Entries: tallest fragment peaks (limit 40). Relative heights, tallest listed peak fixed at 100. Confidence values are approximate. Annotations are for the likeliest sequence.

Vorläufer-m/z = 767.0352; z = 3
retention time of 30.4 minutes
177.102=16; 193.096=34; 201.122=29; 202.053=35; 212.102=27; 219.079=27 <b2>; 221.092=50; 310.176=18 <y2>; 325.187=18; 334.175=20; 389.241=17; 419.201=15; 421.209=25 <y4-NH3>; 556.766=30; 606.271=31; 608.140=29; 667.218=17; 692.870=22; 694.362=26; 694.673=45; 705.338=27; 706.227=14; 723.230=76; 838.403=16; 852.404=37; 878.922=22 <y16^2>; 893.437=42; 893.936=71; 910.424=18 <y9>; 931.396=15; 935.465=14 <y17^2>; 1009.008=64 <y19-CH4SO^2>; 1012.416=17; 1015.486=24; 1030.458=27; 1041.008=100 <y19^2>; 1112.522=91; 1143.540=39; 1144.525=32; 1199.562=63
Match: AM[+15.9949]PNILM[+15.9949]FRPADGNETAGAYK 0.40
Precursor neutral mass: 2298.084 Da

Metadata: Sampled organism(s): Nicotiana benthamiana. Protein cleavage by trypsin. Fragmentation: HCD; instrument: Q Exactive.